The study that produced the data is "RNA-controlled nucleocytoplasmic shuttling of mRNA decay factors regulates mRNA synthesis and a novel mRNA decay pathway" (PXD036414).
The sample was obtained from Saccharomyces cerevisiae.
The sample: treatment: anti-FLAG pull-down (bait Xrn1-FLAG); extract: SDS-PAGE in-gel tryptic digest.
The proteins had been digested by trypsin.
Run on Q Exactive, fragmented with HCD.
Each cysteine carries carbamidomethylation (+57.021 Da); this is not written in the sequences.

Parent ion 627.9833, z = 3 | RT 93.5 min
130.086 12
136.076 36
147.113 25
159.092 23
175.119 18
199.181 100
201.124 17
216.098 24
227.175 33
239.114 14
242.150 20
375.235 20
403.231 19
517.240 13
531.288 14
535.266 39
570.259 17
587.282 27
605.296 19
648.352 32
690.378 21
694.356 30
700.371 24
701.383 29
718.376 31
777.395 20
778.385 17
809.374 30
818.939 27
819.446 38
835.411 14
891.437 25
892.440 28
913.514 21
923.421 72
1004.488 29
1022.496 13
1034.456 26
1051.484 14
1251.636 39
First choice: QFESLLLQNDYQNAAK
Certainty: 99%
Formula: C83H128N22O28; Monoisotopic mass: 1880.9268 Da; Precursor error: +0.7 ppm; Matched intensity: 40%; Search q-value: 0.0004; Protein's organism: Saccharomyces cerevisiae; Neutral mass: 1880.928 Da
Annotated peaks: 923.42 y8, 136.08 immonium Y, 718.38 b6, 809.37 y7, 694.36 y6, 587.28 b5-18, 1034.46 y9-17, 147.11 y1, 700.37 b6-18, 690.38 a6, 403.23 y4, 605.30 b5, 201.12 y2-17, 1051.48 y9, 531.29 y5, 517.24 y9-18(2+), 130.09 y1-17